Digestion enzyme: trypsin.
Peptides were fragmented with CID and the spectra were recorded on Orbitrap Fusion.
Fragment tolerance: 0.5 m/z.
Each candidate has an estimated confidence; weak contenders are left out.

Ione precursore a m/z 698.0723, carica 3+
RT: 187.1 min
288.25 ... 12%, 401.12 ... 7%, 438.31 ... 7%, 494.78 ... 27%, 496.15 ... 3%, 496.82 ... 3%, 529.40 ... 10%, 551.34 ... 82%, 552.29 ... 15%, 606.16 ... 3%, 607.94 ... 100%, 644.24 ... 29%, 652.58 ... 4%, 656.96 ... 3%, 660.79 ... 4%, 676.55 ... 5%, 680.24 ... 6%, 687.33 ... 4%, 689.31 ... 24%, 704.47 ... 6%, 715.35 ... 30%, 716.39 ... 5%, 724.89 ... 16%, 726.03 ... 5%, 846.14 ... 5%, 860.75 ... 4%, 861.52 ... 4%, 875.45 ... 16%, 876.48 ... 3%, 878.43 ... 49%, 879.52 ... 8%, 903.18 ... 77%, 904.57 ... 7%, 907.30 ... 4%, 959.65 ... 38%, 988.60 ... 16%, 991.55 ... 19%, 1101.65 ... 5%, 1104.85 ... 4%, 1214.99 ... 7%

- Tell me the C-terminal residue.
  Arginine, i.e. R.

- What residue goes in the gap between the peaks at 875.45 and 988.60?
  Measured gap 113.15 versus residue mass 113.08: a match to leucine or isoleucine (L/I).

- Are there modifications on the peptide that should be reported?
  Yes, list a TMT 6/10/11-plex tag on the N-terminus.

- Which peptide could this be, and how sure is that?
  [TMT6plex]-VAFEAAGLLLYADQILR [99%]

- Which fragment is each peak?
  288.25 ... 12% [y2], 401.12 ... 7% [y3], 438.31 ... 7% [?], 494.78 ... 27% [b8^2], 496.15 ... 3% [y8^2], 496.82 ... 3% [?], 529.40 ... 10% [y4], 551.34 ... 82% [b9^2], 552.29 ... 15% [?], 606.16 ... 3% [?], 607.94 ... 100% [b10^2], 644.24 ... 29% [y5], 652.58 ... 4% [?], 656.96 ... 3% [?], 660.79 ... 4% [?], 676.55 ... 5% [b4], 680.24 ... 6% [?], 687.33 ... 4% [?], 689.31 ... 24% [b11^2], 704.47 ... 6% [?], 715.35 ... 30% [y6], 716.39 ... 5% [y6+i], 724.89 ... 16% [b12^2], 726.03 ... 5% [?], 846.14 ... 5% [?], 860.75 ... 4% [?], 861.52 ... 4% [?], 875.45 ... 16% [b7], 876.48 ... 3% [b7+i], 878.43 ... 49% [y7], 879.52 ... 8% [y7+i], 903.18 ... 77% [b15^2], 904.57 ... 7% [?], 907.30 ... 4% [?], 959.65 ... 38% [b16^2], 988.60 ... 16% [b8], 991.55 ... 19% [y8], 1101.65 ... 5% [b9], 1104.85 ... 4% [?], 1214.99 ... 7% [?]

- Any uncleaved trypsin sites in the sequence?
  No missed cleavages.